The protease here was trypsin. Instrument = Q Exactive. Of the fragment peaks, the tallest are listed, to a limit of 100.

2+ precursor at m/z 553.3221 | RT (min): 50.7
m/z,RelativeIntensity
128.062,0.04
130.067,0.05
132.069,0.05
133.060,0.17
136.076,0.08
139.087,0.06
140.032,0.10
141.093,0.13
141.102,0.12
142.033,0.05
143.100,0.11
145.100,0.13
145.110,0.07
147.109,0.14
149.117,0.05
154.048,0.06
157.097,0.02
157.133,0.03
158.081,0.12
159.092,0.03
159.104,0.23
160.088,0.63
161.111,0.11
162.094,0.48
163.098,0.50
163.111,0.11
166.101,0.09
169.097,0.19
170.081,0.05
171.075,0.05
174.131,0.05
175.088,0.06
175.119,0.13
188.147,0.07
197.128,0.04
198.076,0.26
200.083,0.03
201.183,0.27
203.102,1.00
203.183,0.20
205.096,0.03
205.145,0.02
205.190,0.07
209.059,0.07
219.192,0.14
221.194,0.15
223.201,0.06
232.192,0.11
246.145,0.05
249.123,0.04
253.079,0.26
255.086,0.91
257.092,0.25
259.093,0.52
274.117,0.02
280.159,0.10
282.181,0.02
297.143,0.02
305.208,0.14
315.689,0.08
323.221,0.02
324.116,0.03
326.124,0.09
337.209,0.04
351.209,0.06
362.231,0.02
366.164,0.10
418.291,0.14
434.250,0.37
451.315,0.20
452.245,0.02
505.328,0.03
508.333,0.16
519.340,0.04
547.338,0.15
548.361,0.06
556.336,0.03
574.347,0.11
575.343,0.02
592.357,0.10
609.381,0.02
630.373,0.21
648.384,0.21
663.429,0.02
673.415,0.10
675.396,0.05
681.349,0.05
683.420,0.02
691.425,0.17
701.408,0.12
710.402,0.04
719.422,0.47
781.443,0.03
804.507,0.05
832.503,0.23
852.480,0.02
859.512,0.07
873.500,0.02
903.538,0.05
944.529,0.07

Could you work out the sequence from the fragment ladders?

Precursor m/z = 553.3221, charge = 2+, neutral mass = 1104.630 Da.

From a start of one proton (1.007), the b ions read from the N-terminal end:
b1 434.250: +433.243 = E with the terminal +304.21
b2 547.338: +113.088 = L/I
b3 648.384: +101.046 = T
b4 719.422: +71.038 = A
b5 832.503: +113.081 = L/I
b6 903.538: +71.035 = A
What remains between the final b ion and the whole peptide (MH+, less water)? 184.09 = a gap consistent with P + S

Result: [+304.2054]-ELTALA[184.09 Da], incomplete where a mass is shown. Mass does not tell L from I, so L stands for either.

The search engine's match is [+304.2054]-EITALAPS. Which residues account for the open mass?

184.09 = PS (calculated 184.085)
Whole peptide: calculated 1104.633 Da, measured 1104.630.

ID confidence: fairly high
Matched peaks:
| m/z | ion |
|---|---|
| 203.102 | y2 |
| 719.422 | b4 |
| 434.250 | b1 |
| 832.503 | b5 |
| 630.373 | b3-H2O |
| 648.384 | b3 |
| 691.425 | a4 |
| 547.338 | b2 |
| 701.408 | b4-H2O |
| 804.507 | a5 |
| 903.538 | b6 |
| 519.340 | a2 |
| 282.181 | internal LAP |